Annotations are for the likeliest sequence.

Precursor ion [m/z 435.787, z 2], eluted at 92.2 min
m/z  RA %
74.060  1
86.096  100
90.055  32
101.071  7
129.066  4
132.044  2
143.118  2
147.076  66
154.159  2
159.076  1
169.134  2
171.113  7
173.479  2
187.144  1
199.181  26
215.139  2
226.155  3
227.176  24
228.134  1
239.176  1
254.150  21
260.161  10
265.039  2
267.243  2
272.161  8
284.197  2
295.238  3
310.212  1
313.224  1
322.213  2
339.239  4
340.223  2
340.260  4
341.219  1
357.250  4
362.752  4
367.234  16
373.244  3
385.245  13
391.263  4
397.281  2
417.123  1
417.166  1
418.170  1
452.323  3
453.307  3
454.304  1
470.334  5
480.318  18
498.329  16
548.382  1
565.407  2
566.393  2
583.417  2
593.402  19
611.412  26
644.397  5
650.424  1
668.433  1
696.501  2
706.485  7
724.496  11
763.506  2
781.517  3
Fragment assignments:
86.10,L/I immonium
147.08,y2+
90.06,y1+
199.18,a2+
611.41,b6+
227.18,b2+
254.15,internal-IGT-H2O
593.40,b6-H2O+
480.32,b5-H2O+
498.33,b5+
385.25,internal-IIGT
724.50,b7+
260.16,y3+
272.16,internal-IGT
706.49,b7-H2O+
171.11,internal-IG
644.40,y7+
470.33,a5+
340.26,b3+
129.07,y2-H2O+
781.52,b8+
373.24,y4+
583.42,a6+
284.20,internal-IIG
696.50,a7+
397.28,b4+
763.51,b8-H2O+
215.14,internal-TI
143.12,internal-IG-CO
187.14,internal-TI-CO
159.08,internal-GT
74.06,T immonium
First choice: IIIGTIIGA [0.98]
Formula: C41H75N9O11
Calculated mass: 869.5586 Da
Intensity explained: 84%
Source protein: Cystine/glutamate transporter (SLC7A11, Q9UPY5)
Position in protein: 52-60
Precursor neutral mass: 869.559 Da

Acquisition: The biological material was derived from Homo sapiens. HLA-I complexes from SK-N-MC/HLA-A*02:01 cells were immunoprecipitated (bb7.2 then w6/32) and acid-eluted. Peptides were fractionated on monolithic C18 RP-HPLC into pools, then analysed label-free on an Orbitrap Fusion. Conditions of this sample: run type: fraction series; strain: SK-N-MC expressing HLA-A*02:01; material: cells; health: Ewing sarcoma; treatment: interferon gamma; dose: 100 IU/mL; time: 24 h; extract: HLA class I peptides (bb7.2 immunoprecipitation); fraction: 8. These peptides were analyzed without prior protease digestion. Precursors were fragmented using HCD; instrument: Orbitrap Fusion.